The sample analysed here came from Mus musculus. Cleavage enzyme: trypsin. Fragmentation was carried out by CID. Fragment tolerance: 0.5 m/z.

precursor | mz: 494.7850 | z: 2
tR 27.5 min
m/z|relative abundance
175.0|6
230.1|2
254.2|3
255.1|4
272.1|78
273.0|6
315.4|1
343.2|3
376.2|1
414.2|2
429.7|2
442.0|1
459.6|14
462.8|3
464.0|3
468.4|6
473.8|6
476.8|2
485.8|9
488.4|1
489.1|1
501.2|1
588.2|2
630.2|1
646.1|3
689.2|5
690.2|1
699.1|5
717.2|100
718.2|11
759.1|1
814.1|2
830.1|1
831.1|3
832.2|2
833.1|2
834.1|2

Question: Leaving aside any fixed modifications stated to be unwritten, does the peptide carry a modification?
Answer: Yes, the peptide carries a TMT 6/10/11-plex tag on the N-terminus.

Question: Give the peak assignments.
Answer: [(175.0, "y1"), (255.1, "y2-17"), (272.1, "y2"), (343.2, "b1"), (485.8, "precursor-18^2"), (588.2, "b4"), (646.1, "y6"), (689.2, "a5"), (699.1, "b5-18"), (717.2, "b5"), (718.2, "b5 iso1")]

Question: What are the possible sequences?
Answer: (tmt)-LASSEPR
Match confidence: confident

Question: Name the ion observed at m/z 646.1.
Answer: The signal at m/z 646.1 corresponds to y6, namely the last 6 residues (ASSEPR), charge 1+.

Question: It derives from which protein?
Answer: OTU domain-containing protein 7A (Otud7a, Q8R554), residues 275 to 281 (other genes whose proteins hold it: 1).